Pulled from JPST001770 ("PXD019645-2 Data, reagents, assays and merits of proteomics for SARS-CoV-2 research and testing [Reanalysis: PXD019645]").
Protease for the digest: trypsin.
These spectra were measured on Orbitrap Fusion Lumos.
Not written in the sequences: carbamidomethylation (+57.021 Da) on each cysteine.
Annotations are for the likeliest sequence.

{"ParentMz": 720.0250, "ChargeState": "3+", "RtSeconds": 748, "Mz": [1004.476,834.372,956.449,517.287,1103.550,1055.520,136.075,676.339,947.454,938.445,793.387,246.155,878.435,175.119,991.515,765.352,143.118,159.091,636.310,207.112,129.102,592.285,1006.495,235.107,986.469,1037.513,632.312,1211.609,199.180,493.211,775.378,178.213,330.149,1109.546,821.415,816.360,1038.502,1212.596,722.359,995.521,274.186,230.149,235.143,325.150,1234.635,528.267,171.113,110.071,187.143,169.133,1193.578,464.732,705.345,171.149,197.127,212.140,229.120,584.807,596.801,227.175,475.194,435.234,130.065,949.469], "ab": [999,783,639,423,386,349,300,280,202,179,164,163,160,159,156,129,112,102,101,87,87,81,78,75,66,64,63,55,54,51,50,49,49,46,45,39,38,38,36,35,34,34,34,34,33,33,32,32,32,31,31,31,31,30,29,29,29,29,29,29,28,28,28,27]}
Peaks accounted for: 175.119 -> y1, 274.186 -> y2, 517.287 -> y4, 632.312 -> y5, 834.372 -> y7, 947.454 -> y8, 1004.476 -> y9, 1103.550 -> y10, 235.107 -> b2, 793.387 -> b7, 956.449 -> b8, 1055.520 -> b9, 528.267 -> b9++, 1211.609 -> b11, 816.360 -> y7-H2O, 986.469 -> y9-H2O, 775.378 -> b7-H2O, 938.445 -> b8-H2O, 1037.513 -> b9-H2O, 1038.502 -> b9-NH3, 207.112 -> a2, 143.118 -> int(GI-CO), 171.113 -> int(GI), 212.140 -> int(TK-H2O), 230.149 -> int(TK), 330.149 -> int(PMT), 493.211 -> int(PMTY), 136.075 -> Imm-Y, 159.091 -> Imm-W
First choice: YATKPMTYVVGIDSDGWVR
Certainty: confident
Close rivals: none close
Elemental formula: C98H148N24O29S; Theoretical neutral mass: 2157.0565 Da; Matched intensity: 73%; Bonds covered: 11 of 18; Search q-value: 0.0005